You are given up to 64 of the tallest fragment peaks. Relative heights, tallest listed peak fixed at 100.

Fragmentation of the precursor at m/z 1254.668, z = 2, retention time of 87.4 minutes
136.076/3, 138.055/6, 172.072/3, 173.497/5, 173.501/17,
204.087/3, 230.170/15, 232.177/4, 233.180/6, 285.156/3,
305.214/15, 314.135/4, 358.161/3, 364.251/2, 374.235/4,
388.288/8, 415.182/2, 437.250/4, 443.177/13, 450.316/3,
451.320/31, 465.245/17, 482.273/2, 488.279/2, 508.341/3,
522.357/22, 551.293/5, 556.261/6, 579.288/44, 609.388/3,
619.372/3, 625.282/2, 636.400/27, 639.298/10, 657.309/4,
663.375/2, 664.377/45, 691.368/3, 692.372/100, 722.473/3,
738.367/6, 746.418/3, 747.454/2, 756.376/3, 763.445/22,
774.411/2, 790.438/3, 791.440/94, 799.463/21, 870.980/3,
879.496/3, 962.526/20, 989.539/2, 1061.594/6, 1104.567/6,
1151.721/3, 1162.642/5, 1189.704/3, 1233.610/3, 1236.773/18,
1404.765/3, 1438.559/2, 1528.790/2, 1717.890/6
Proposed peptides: {"[TMTpro]-C[Carbamidomethyl]NLVPTDEITVYYNAK[TMTpro]": "99%"}
PTMs: a TMTpro tag on the N-terminus, carbamidomethylation on C1 and a TMTpro tag on K16 | Formula: C100[13C]14H180N22[15N]4O34S | Cleavages seen: 14 of 15 | Protein: Isoleucine--tRNA ligase, cytoplasmic (Iars1, F1LS86) | Observed mass: 2507.321 Da | Order taken from the database: P5-T6
Assigned peaks: 136.076 imm. Y, 305.214 whole tag, 314.135 int(PTD), 358.161 int(DEI), 437.250 a1+, 443.177 int(PTDE), 451.320 y1+, 465.245 b1+, 522.357 y2+, 551.293 a2+, 556.261 int(PTDEI), 579.288 b2+, 619.372 y3-NH3+, 636.400 y3+, 657.309 int(PTDEIT), 664.377 a3+, 692.372 b3+, 763.445 a4+, 774.411 b4-NH3+, 791.440 b4+, 799.463 y4+, 962.526 y5+, 989.539 b6+, 1061.594 y6+, 1104.567 b7+, 1162.642 y7+, 1233.610 b8+, 1404.765 y9+, 1528.790 b11-H2O+, 1717.890 y12+

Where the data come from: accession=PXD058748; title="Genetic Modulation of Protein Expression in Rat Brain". organism=Rattus norvegicus. Brain proteomes of two parental rat strains and 29 HXB/BXH recombinant inbred strains were profiled by TMT-based proteomics to map genetic regulation of protein expression. Runs are fractions of pooled TMT-labelled samples, so individual strains are mixed within each run. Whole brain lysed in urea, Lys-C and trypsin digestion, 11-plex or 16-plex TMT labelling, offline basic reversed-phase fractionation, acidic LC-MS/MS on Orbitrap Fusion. Sample conditions: material: whole brain. Digestion enzyme: trypsin. Recorded with HCD fragmentation (instrument: Orbitrap Fusion).